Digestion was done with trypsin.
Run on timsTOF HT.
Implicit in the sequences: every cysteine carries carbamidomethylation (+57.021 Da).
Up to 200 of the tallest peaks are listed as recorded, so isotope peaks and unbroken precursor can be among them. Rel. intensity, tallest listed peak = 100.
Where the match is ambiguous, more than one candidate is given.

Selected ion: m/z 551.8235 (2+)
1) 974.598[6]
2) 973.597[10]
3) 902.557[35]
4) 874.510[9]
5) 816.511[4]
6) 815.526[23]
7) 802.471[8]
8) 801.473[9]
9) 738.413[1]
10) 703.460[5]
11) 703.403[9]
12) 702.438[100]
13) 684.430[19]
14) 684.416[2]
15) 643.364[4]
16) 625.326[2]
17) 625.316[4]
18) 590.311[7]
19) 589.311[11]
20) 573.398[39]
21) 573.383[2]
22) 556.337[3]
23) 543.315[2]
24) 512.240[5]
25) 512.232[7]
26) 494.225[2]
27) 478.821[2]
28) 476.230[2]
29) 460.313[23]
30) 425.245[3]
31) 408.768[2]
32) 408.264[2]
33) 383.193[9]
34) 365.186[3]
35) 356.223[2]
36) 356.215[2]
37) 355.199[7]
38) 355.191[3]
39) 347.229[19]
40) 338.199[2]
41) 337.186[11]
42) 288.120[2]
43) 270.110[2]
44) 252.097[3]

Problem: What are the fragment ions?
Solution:
mz,ion
270.11,b3-18
288.12,b3
347.23,y3
383.19,b4-18
408.26,y7^2
408.77,y7^2 isotope
460.31,y4
512.23,b5-18
543.32,p-17^2
573.40,y5
625.32,b6-18
684.43,y6-18
702.44,y6
815.53,y7
902.56,y8
973.60,y9
974.60,y9 isotope

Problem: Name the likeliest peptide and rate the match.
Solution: EASIELLSLK
P(correct): 0.99
Alternative assignments: nothing close

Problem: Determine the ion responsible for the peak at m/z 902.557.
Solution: m/z 902.557 is labelled y8, which refers to the last 8 residues (SIELLSLK), charge 1+.

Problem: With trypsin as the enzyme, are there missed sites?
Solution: There are none.

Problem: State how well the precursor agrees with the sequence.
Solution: With a calculated m/z of 551.8213, the error comes to +3.9 ppm.

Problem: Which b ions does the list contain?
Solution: b3.